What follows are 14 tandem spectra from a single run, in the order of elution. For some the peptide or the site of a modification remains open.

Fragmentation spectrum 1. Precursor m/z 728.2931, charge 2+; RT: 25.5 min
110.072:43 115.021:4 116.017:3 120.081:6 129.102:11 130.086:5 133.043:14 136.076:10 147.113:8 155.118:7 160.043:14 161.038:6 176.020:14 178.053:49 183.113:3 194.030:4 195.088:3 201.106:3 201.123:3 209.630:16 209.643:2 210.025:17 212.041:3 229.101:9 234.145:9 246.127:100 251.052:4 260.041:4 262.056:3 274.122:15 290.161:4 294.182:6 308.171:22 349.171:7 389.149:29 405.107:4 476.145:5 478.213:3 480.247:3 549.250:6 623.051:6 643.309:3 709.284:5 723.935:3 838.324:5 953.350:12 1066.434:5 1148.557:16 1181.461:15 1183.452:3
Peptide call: C(+57.02)IDIDEC(+57.02)AEDSK with an M+1 precursor (99%)
Formula: C56H91N15O26S2
Bonds covered: 10 of 11
Order not shown by the fragments: C1-I2
Peak assignments:
129.102 → y1-H2O
130.086 → y1-NH3
133.043 → a1
147.113 → y1
234.145 → y2
246.127 → a2
274.122 → b2
349.171 → y3
389.149 → b3
405.107 → DEC(+57.02) internal
476.145 → DEC(+57.02)A internal
478.213 → y4
549.250 → y5
709.284 → y6
838.324 → y7
953.350 → y8
1066.434 → y9
1181.461 → y10

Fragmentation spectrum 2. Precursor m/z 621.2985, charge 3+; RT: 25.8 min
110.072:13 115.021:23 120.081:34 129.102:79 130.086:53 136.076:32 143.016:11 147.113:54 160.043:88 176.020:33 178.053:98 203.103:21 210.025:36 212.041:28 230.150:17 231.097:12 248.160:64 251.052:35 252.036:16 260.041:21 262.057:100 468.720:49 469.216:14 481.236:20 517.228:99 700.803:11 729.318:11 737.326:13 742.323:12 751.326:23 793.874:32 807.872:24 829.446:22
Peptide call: TEASRC(+57.02)GRN(+0.98)GYFTITK (90%)
Formula: C78H124N24O27S
Precursor mass error: -2.8 ppm
Bonds covered: 6 of 15
Order not shown by the fragments: T1-E2, A3-N9, G10-F12
Peak assignments:
120.081 → Imm-F
129.102 → y1-H2O
130.086 → y1-NH3
136.076 → Imm-Y
147.113 → y1
203.103 → a2
230.150 → y2-H2O
231.097 → b2
248.160 → y2
517.228 → b9++
700.803 → b12++
742.323 → b13-H2O++
751.326 → b13++
807.872 → b14++
829.446 → y7

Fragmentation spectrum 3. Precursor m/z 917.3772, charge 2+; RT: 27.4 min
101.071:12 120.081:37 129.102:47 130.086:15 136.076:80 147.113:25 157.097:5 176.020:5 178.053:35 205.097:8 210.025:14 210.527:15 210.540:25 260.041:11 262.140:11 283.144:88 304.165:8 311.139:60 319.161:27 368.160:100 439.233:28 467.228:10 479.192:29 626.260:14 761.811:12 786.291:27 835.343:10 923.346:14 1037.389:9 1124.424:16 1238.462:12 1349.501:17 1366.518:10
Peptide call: YFGVQNSNHC(+57.02)FC(+57.02)GDK with an M+1 precursor (99%)
Formula: C78H109N23O25S2
Bonds covered: 14 of 14
Order not shown by the fragments: none
Peak assignments:
101.071 → Imm-Q
120.081 → Imm-F
129.102 → y1-H2O
130.086 → y1-NH3
136.076 → Imm-Y
147.113 → y1
157.097 → GV internal
205.097 → FG internal
262.140 → y2
283.144 → a2
304.165 → FGV internal
311.139 → b2
319.161 → y3
368.160 → b3
439.233 → a4
467.228 → b4
479.192 → y4
626.260 → y5
761.811 → y13++
786.291 → y6
835.343 → y14++
923.346 → y7
1037.389 → y8
1124.424 → y9
1238.462 → y10
1349.501 → y11-NH3
1366.518 → y11

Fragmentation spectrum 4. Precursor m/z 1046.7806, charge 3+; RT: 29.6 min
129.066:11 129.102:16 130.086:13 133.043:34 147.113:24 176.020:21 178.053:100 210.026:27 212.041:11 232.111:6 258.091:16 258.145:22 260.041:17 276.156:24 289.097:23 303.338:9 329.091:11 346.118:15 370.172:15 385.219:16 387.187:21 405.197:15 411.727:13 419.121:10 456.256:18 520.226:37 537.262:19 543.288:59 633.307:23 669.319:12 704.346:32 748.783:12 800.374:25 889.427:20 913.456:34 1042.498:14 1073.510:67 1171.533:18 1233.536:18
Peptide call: RVEASPC(+57.02)IEEC(+57.02)VEGC(+57.02)QC(+57.02)PSGQALDEEK with an M+1 precursor (99%)
Formula: C124H201N37O50S4
Bonds covered: 16 of 26
Order not shown by the fragments: R1-E3, P6-C7, C11-Q16, P18-S19, G20-Q21
Peak assignments:
129.102 → y1-H2O
130.086 → y1-NH3
133.043 → Imm-C(cam)
147.113 → y1
258.091 → PC(+57.02) internal
258.145 → y2-H2O
276.156 → y2
289.097 → C(+57.02)Q internal
346.118 → GC(+57.02)Q internal
370.172 → PSGQ internal
385.219 → b3
387.187 → y3-H2O
405.197 → y3
419.121 → EEC(+57.02) internal
456.256 → b4
520.226 → y4
537.262 → y10++
543.288 → b5
633.307 → y5
704.346 → y6
800.374 → b7
889.427 → y8
913.456 → b8
1042.498 → b9
1073.510 → y10
1171.533 → b10
1233.536 → y11

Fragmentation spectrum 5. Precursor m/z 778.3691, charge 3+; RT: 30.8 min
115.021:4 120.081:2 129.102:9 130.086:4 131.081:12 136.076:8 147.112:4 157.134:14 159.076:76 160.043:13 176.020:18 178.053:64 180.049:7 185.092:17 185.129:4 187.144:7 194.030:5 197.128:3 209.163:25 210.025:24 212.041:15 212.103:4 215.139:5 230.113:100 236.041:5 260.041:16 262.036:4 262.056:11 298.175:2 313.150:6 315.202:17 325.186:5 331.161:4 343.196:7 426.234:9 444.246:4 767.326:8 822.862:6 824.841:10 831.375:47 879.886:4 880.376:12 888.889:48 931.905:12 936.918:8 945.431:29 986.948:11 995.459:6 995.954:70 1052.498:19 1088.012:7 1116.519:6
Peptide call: TGAITLN(+0.98)NC(+57.02)RQAC(+57.02)WRYGYK (90%)
Formula: C100H153N31O30S2
Precursor mass error: +0.6 ppm
Bonds covered: 8 of 18
Order not shown by the fragments: N8-Y18
Peak assignments:
129.102 → y1-H2O
130.086 → y1-NH3
131.081 → a2
136.076 → Imm-Y
147.112 → y1
157.134 → AI-CO internal
159.076 → b2
185.129 → AI internal
187.144 → IT-CO internal
197.128 → IT-H2O internal
212.103 → b3-H2O
215.139 → IT internal
230.113 → b3
315.202 → a4
325.186 → b4-H2O
343.196 → b4
426.234 → b5-H2O
444.246 → b5
822.862 → y12-NH3++
831.375 → y12++
880.376 → y13-NH3++
888.889 → y13++
936.918 → y14-NH3++
945.431 → y14++
986.948 → y15-H2O++
995.954 → y15++
1052.498 → y16++
1088.012 → y17++
1116.519 → y18++

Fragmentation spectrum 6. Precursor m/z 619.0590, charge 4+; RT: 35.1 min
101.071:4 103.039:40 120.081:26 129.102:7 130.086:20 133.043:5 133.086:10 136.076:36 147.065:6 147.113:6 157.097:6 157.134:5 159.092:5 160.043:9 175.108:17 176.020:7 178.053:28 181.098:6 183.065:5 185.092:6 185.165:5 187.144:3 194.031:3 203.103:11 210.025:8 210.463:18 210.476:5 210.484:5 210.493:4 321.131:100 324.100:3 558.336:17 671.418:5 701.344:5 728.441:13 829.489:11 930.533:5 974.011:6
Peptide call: TTYC(+57.02)GAGWRNDIFTTGLSARPK with an M+1 precursor (90%)
Formula: C108H166N32O33S
Bonds covered: 8 of 21
Order not shown by the fragments: Y3-C4, G5-F13, S18-P21
Peak assignments:
120.081 → Imm-F
129.102 → y1-H2O
130.086 → y1-NH3
133.043 → Imm-C(cam)
136.076 → Imm-Y
147.113 → y1
159.092 → Imm-W
175.108 → a2
185.092 → b2-H2O
203.103 → b2
558.336 → y5
671.418 → y6
728.441 → y7
829.489 → y8
930.533 → y9
974.011 → y18++

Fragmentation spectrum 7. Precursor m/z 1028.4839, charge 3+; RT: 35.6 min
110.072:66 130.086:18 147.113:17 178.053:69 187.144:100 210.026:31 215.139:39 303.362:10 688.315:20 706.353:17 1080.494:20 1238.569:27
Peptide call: TLGC(+57.02)FIDTGNRDLPFHSAGTTDVNSC(+57.02)VK with an M+1 precursor (40%); else TLGC(+57.02)FIDTGDRDLPFHSAGTTDVNSC(+57.02)VK (20%)
Peak assignments for the first candidate:
110.072 → Imm-H
130.086 → y1-NH3
147.113 → y1
187.144 → a2
215.139 → b2
688.315 → y13++
706.353 → y6
1080.494 → y10
1238.569 → y12

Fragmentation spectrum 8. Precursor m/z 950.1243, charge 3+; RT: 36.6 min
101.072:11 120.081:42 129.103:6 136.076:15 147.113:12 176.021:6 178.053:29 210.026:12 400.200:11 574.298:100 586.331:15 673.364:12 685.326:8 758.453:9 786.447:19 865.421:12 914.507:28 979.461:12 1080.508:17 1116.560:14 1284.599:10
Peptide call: AGTRTVSLQSDQGFNGFTNYQPSGWK with an M+2 precursor (85%)
Formula: C125H184N36O41
Bonds covered: 11 of 25
Order not shown by the fragments: A1-V6, S10-D11, Q12-N15, G16-F17, Y20-Q21, P22-W25
Peak assignments:
101.072 → a2
120.081 → Imm-F
129.103 → y1-H2O
136.076 → Imm-Y
147.113 → y1
574.298 → y5
586.331 → b6
673.364 → b7
685.326 → y6-NH3
758.453 → a8
786.447 → b8
865.421 → y7
914.507 → b9
979.461 → y8
1080.508 → y9
1116.560 → b11
1284.599 → y11

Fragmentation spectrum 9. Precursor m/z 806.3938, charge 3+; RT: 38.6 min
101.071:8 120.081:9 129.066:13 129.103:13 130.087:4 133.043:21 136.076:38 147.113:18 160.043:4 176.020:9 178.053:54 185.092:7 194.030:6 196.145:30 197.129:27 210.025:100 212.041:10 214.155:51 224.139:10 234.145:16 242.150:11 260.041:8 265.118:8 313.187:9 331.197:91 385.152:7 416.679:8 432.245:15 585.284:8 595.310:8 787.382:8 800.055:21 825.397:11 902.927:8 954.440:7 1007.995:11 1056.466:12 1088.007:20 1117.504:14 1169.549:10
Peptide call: QIC(+57.02)GGTWRNLIYETEYTPSK with an M+1 precursor (99%)
Formula: C107H162N28O34S
Bonds covered: 10 of 19
Order not shown by the fragments: Q1-I2, G4-I11, T14-E15
Peak assignments:
101.071 → a1
129.103 → y1-H2O
130.087 → y1-NH3
133.043 → Imm-C(cam)
136.076 → Imm-Y
147.113 → y1
185.092 → PS internal
214.155 → a2
224.139 → b2-H2O
234.145 → y2
242.150 → b2
265.118 → YT internal
313.187 → y3-H2O
331.197 → y3
385.152 → b3-NH3
432.245 → y4
585.284 → b10-NH3++
595.310 → y5
787.382 → b13-H2O++
800.055 → precursor-H2O+++
825.397 → y7
902.927 → b15-NH3++
954.440 → y8
1007.995 → y17++
1056.466 → b9-NH3
1088.007 → y18++
1117.504 → y9
1169.549 → b10-NH3

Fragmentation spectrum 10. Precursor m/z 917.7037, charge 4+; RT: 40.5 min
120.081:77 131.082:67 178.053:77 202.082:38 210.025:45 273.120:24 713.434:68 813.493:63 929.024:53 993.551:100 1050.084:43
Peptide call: SANSAEDVATC(+57.02)SNNFIEC(+57.02)ASIGGLGLQTNRIRIK with an M+1 precursor (55%)
Peak assignments:
120.081 → Imm-F
131.082 → a2
202.082 → NS internal
273.120 → b3
713.434 → y13++
813.493 → y15++
929.024 → y17++
993.551 → y18++
1050.084 → y19++

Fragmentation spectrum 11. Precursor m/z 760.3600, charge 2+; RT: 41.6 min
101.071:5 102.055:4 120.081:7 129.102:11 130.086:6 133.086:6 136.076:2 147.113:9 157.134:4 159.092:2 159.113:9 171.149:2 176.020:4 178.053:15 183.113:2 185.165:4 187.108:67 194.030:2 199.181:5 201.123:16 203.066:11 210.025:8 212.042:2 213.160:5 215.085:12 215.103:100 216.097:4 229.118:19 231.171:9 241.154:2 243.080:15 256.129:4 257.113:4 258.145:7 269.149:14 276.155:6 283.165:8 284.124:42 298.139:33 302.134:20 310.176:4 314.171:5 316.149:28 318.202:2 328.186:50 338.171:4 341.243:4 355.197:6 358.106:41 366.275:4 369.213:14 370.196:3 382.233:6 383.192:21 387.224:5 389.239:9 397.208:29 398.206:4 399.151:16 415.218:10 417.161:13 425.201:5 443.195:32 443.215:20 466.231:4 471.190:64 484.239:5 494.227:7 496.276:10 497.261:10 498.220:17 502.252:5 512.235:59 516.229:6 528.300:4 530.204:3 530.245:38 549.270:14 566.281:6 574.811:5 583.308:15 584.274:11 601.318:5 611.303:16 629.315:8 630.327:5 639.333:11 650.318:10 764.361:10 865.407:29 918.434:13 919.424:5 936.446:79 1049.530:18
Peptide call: C(+39.99)VDLIATNTC(+57.02)LEK (75%)
Peak assignments:
102.055 → Imm-E
129.102 → y1-H2O
130.086 → y1-NH3
147.113 → y1
215.085 → a2
243.080 → b2
258.145 → y2-H2O
276.155 → y2
328.186 → VDL internal
358.106 → b3
389.239 → y3
443.195 → a4
471.190 → b4
549.270 → y4
584.274 → b5
650.318 → y5
764.361 → y6
865.407 → y7
918.434 → y8-H2O
919.424 → y8-NH3
936.446 → y8
1049.530 → y9

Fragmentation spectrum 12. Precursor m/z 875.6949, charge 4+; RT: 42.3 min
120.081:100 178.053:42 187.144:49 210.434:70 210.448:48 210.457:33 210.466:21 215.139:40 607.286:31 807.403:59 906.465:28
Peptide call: LTPLGC(+57.02)YVDKGDRDLPILSFSGSTVSINSC(+57.02)VK with an M+1 precursor (60%)
Peak assignments:
120.081 → Imm-F
187.144 → a2
215.139 → b2
607.286 → y5
807.403 → y7
906.465 → y8

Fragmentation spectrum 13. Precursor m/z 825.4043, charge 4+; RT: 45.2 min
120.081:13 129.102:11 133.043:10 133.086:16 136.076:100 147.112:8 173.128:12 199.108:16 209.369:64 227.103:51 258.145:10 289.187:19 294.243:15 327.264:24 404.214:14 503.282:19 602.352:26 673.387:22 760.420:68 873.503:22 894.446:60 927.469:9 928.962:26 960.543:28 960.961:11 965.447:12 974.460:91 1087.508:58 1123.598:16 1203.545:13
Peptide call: ELWDRLDSIFARGGGDC(+57.02)PEYSLSAVVDAAK with an M+1 precursor (90%)
Formula: C144H221N39O48S
Bonds covered: 10 of 29
Order not shown by the fragments: E1-E19
Peak assignments:
120.081 → Imm-F
129.102 → y1-H2O
133.043 → Imm-C(cam)
136.076 → Imm-Y
147.112 → y1
199.108 → PE-CO internal
227.103 → PE internal
258.145 → SAV internal
289.187 → y3
404.214 → y4
503.282 → y5
602.352 → y6
673.387 → y7
760.420 → y8
873.503 → y9
960.543 → y10
1123.598 → y11

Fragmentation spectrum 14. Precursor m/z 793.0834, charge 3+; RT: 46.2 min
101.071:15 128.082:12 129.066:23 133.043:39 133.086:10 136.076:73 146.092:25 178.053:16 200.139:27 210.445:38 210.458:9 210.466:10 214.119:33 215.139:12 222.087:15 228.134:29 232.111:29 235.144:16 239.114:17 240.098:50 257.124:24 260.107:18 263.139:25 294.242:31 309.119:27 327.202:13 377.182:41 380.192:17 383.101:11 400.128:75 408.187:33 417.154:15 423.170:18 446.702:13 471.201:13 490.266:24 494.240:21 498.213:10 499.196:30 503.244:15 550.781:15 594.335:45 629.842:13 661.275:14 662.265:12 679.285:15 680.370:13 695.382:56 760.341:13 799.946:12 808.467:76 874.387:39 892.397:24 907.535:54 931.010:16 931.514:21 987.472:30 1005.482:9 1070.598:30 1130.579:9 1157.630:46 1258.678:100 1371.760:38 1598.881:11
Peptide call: QQC(+57.02)VYVNIITSYVLTGAYRK with an M+1 precursor (99%)
Formula: C107H170N28O31S
Bonds covered: 14 of 19
Order not shown by the fragments: G16-K20
Peak assignments:
101.071 → a1
129.066 → GA internal
133.043 → Imm-C(cam)
136.076 → Imm-Y
200.139 → NI-CO internal
214.119 → VN internal
215.139 → IT internal
228.134 → NI internal
232.111 → C(+57.02)V-CO internal
235.144 → VY-CO internal
239.114 → b2-H2O
240.098 → b2-NH3
257.124 → b2
260.107 → C(+57.02)V internal
263.139 → VY internal
327.202 → VNI internal
377.182 → YVN internal
400.128 → b3-NH3
417.154 → b3
423.170 → C(+57.02)VY internal
490.266 → YVNI internal
498.213 → b4-H2O
499.196 → b4-NH3
594.335 → y5
629.842 → y11++
661.275 → b5-H2O
662.265 → b5-NH3
679.285 → b5
695.382 → y6
760.341 → b6-H2O
799.946 → y14++
808.467 → y7
874.387 → b7-H2O
892.397 → b7
907.535 → y8
931.010 → y16++
931.514 → y16++ 13C
987.472 → b8-H2O
1005.482 → b8
1070.598 → y9
1157.630 → y10
1258.678 → y11
1371.760 → y12
1598.881 → y14

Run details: Biological source: Macrostomum lignano. Experimental condition: strain: DV1; material: adhesive footprints. Peptides were generated by digestion with trypsin. The spectra come from Q Exactive, and fragmentation was by HCD.